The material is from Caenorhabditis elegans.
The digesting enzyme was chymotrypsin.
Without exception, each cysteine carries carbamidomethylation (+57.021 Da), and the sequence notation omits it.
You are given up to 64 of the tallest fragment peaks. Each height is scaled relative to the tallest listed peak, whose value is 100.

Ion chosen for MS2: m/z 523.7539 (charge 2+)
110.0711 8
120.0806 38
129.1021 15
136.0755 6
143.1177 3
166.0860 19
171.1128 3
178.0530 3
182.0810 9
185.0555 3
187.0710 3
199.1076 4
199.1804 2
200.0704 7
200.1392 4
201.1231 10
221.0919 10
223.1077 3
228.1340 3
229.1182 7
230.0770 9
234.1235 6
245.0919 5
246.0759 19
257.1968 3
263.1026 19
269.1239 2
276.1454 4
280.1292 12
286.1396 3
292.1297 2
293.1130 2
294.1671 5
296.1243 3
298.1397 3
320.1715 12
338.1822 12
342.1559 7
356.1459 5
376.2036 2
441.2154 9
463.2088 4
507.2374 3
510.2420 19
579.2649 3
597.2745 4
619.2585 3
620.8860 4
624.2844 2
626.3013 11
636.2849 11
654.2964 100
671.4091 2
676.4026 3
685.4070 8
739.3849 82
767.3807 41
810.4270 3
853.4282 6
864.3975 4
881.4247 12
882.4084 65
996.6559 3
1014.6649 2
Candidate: HRTDSGINF
Match probability: 0.99
Monoisotopic mass: 1045.4941 Da | Precursor error: -0.8 ppm | Intensity explained: 60% | Backbone bonds with an ion: 6 of 8 | Protein: RNA helicase (vbh-1, Q65XX1) | Position in protein: 111-119 | Measured neutral mass: 1045.493 Da | Order taken from the database: H1-R2, T3-D4
Explained peaks: {"imm H": 110.0711, "imm F": 120.0806, "int. GI-CO": 143.1177, "y1": 166.0860, "int. GI": 171.1128, "int. IN-CO": 200.1392, "int. IN": 228.1340, "y2-NH3": 263.1026, "y2": 280.1292, "b2": 294.1671, "b8++": 441.2154, "b4": 510.2420, "b5-H2O": 579.2649, "b5": 597.2745, "a6": 626.3013, "b6-H2O": 636.2849, "b6": 654.2964, "a7": 739.3849, "b7": 767.3807, "a8": 853.4282, "b8-NH3": 864.3975, "b8": 881.4247}